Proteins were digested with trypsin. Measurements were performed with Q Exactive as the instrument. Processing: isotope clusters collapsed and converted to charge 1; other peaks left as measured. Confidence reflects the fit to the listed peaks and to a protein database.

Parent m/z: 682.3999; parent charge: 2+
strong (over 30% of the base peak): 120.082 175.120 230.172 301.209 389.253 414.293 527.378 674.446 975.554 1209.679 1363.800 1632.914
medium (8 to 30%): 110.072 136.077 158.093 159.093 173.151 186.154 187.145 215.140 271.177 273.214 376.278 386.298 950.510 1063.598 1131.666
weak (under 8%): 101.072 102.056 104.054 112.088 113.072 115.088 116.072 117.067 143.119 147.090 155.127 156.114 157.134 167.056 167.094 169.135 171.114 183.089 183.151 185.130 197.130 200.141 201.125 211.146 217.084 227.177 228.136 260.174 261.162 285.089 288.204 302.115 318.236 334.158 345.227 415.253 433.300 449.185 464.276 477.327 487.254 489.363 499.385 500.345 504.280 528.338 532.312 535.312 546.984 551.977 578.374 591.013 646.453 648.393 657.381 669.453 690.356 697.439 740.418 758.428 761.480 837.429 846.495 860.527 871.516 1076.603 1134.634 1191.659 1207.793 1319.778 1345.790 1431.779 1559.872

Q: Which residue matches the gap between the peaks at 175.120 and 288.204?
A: The difference is 113.084, which corresponds to leucine or isoleucine (L/I), residue mass 113.084.

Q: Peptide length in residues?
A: 9 residues in total.

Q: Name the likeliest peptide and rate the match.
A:
* [TMT6plex]-AILFWDTLR [secure]

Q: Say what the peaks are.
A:
112.088 → immonium R-NH3
120.082 → immonium F
158.093 → y1-NH3
159.093 → immonium W
175.120 → y1
187.145 → int. TL-CO
197.130 → int. TL-H2O
215.140 → int. TL
217.084 → int. DT
227.177 → int. IL
230.172 → tag ion
261.162 → int. LF
271.177 → y2-NH3
273.214 → a1
288.204 → y2
301.209 → b1
302.115 → int. WD
334.158 → int. FW
386.298 → a2
389.253 → y3
414.293 → b2
449.185 → int. FWD
487.254 → y4-NH3
499.385 → a3
504.280 → y4
527.378 → b3
646.453 → a4
674.446 → b4
690.356 → y5
837.429 → y6
860.527 → b5
950.510 → y7
975.554 → b6
1063.598 → y8
1076.603 → b7
1363.800 → prec

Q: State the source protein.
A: DUF3141 domain-containing protein (H16_B1632, Q0K0Q7), residues 70 to 78.

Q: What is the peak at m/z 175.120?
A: m/z 175.120 is assigned as y1, that is, the last residue (R), charge 1+.

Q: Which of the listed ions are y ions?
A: y1, y2, y3, y4, y5, y6, y7 and y8.

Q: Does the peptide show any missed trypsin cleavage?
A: No missed sites.